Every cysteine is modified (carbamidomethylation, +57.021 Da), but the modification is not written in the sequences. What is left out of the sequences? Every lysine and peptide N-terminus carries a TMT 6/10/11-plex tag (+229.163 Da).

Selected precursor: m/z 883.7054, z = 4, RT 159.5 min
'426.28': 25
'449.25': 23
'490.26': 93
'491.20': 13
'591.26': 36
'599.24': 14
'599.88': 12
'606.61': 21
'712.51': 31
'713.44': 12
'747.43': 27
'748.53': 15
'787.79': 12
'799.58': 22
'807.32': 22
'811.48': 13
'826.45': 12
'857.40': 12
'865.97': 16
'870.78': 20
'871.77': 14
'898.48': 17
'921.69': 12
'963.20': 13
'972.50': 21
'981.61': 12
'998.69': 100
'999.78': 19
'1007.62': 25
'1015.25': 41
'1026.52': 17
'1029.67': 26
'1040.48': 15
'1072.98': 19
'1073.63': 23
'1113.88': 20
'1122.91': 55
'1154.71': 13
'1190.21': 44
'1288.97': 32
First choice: GAQILNAEQGGGQCVETAMVPAILFGVTPAM(+15.99)R
Confidence: 90%
Modified residues: oxidation on M31
Precursor error: +1.1 ppm
Share of listed intensity explained: 51%
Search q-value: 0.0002
Order taken from the database: G1-L5, A7-E8, G10-Q13, C14-E16, T17-M19, P21-I23, L24-F25, G26-V27, P29-R32
Peak assignments: y4 (490.26); y5 (591.26); y7 (747.43); y9 (1007.62); y19^2 (1040.48); b5 (712.51); b6 (826.45); b8 (1026.52); b9 (1154.71); b16^2 (921.69); b19^2 (1072.98); b20^2 (1122.91); b17-H2O^2 (963.20); b18-H2O^2 (998.69); y4 iso1 (491.20); b5 iso1 (713.44); y7 iso1 (748.53)

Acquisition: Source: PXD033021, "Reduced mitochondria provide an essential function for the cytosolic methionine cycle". This sample is of Paratrimastix pyriformis origin. Protease: trypsin. Mass spectrometer Orbitrap Fusion, fragmentation CID. Expect fragment mass errors of up to 0.5 m/z.